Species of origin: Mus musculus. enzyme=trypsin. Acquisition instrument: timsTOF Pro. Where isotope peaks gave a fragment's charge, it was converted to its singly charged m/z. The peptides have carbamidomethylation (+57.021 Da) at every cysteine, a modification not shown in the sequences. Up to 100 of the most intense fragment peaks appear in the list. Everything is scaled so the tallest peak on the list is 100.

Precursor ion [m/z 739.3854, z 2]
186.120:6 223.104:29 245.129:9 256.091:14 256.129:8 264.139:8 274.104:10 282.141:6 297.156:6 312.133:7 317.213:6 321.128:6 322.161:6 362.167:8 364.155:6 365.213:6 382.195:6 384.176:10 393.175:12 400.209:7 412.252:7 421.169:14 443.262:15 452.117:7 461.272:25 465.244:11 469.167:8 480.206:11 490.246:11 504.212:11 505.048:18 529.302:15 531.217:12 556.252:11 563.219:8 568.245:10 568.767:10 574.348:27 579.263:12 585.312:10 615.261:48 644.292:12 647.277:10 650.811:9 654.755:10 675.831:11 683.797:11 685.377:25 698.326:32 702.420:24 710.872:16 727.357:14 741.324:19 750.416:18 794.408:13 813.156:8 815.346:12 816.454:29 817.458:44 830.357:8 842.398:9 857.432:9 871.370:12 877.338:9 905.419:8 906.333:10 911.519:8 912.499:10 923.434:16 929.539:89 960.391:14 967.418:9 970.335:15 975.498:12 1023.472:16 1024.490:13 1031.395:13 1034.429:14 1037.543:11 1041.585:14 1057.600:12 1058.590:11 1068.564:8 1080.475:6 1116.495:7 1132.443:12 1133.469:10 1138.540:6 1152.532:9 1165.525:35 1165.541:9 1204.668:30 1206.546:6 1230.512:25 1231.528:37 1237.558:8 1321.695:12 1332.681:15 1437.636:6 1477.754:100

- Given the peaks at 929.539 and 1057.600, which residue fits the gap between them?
  The difference is 128.061, which corresponds to glutamine (Q), residue mass 128.059.

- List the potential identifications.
  * GTDFQLNQLEGKK | very strong

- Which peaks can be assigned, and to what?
  b3-H2O 256.091, b3 274.104, a4 393.175, b4 421.169, y4-H2O 443.262, y4 461.272, y9 2+ 529.302, b5-H2O 531.217, y5 574.348, y6-NH3 685.377, y6 702.420, y12 2+ 710.872, y7 816.454, y8-H2O 911.519, y8 929.539, y9 1057.600, y10 1204.668, parent 1477.754

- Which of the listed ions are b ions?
  b3 and b4.

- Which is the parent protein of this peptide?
  Serotransferrin (Tf, Q921I1), residues 123 to 135 (not unique: other genes encoding it, 1).

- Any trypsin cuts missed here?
  The count is 1, after K12.

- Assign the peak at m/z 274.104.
  m/z 274.104 = b3; the first 3 residues (GTD), charge 1+.